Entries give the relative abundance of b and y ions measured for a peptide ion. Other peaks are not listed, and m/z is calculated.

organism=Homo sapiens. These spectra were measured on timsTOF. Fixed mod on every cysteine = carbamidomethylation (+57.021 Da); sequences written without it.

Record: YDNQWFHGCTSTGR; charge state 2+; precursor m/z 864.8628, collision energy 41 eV
279.098, 601 b2
521.199, 460 b4
738.320, 554 y7
875.379, 999 y8
1022.447, 359 y9

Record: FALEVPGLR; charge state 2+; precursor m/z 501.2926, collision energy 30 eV
332.197, 822 b3
345.224, 572 y3
442.277, 603 y4
461.239, 677 b4
541.346, 728 y5
670.388, 791 y6
783.472, 759 y7
854.509, 999 y8

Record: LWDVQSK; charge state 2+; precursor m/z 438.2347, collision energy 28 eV
234.145, 449 y2
362.203, 531 y3
415.198, 202 b3
461.272, 563 y4
514.266, 645 b4
576.299, 999 y5
729.357, 278 b6
762.378, 797 y6

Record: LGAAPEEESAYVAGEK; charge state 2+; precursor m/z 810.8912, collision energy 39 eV
242.150, 599 b3
313.187, 865 b4
333.177, 368 y3
404.214, 235 y4
410.240, 433 b5
503.282, 276 y5
666.346, 543 y6
668.325, 272 b7
737.383, 322 y7
797.368, 428 b8
824.415, 175 y8
953.457, 318 y9
1082.500, 999 y10
1118.500, 101 b11
1211.543, 193 y11
1217.568, 345 b12
1308.595, 285 y12
1379.633, 295 y13

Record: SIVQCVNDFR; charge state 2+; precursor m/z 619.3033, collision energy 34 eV
322.187, 578 y2
437.214, 298 y3
551.257, 272 y4
650.326, 759 y5
801.392, 636 b7
810.356, 999 y6
938.415, 694 y7
1037.483, 331 y8

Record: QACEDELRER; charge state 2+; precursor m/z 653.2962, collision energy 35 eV
304.162, 864 y2
573.347, 797 y4
604.203, 629 b5
702.389, 595 y5
817.416, 438 y6
946.459, 999 y7
1106.490, 236 y8
1177.527, 730 y9

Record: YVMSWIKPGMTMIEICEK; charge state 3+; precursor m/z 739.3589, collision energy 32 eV
263.139, 677 b2
394.180, 611 b3
667.291, 233 b5
780.375, 566 b6
911.949, 999 y15^2
977.469, 777 y16^2
1308.600, 222 y11

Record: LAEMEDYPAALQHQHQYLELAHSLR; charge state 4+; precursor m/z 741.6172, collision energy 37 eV
314.171, 715 b3
445.212, 402 b4
512.294, 513 y4
551.306, 361 y9^2
583.331, 576 y5
615.336, 999 y10^2
683.865, 500 y11^2
696.415, 319 y6
816.424, 347 y13^2
825.458, 361 y7
867.899, 104 b15^2
936.995, 333 y15^2
938.542, 347 y8
949.397, 465 b8
972.514, 541 y16^2
1008.032, 493 y17^2
1013.460, 409 b17^2
1020.434, 458 b9
1056.558, 624 y18^2
1101.605, 250 y9
1195.604, 305 y20^2
1204.555, 264 b11
1229.664, 701 y10
1260.125, 409 y21^2
1366.723, 243 y11